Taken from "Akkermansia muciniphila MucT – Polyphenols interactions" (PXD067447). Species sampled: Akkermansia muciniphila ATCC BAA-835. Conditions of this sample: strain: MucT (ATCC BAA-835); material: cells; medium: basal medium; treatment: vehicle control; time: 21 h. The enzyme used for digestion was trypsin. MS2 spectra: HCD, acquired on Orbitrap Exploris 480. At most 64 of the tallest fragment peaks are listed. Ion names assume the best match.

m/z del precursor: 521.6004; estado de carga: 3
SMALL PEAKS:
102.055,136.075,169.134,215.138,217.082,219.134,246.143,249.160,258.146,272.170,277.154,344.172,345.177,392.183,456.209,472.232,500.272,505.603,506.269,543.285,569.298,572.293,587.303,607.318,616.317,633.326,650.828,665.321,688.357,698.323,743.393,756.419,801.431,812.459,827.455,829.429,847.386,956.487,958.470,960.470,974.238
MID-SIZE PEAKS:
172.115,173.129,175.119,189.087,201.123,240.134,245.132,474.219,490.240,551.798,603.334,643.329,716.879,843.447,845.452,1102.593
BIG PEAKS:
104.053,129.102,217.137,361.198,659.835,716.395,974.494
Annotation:
mz,ion
175.119,y1
361.198,y2
490.240,y3
845.452,y6
974.494,y7
1102.593,y8
551.798,y8(2+)
616.317,y9(2+)
659.835,y10(2+)
245.132,b2
847.386,b7
960.470,b8
344.172,y2-NH3
472.232,y3-H2O
956.487,y7-H2O
543.285,y8-NH3(2+)
607.318,y9-H2O(2+)
650.828,y10-H2O(2+)
217.137,a2
173.129,internal IS-CO
189.087,internal SE-CO
201.123,internal IS
217.082,internal SE
240.134,internal EK-H2O
258.146,internal EK
345.177,internal SEK
474.219,internal SEKE
500.272,internal KEEL
102.055,imm. E
104.053,imm. M
Shortlist:
1. MISEKEELLEWR: 0.99
Modifications: none; Theoretical neutral mass: 1561.7810 Da; Matched intensity: 65%; Backbone bonds with an ion: 10 of 11; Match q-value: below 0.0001; Taxon: Akkermansia muciniphila; Observed mass: 1561.779 Da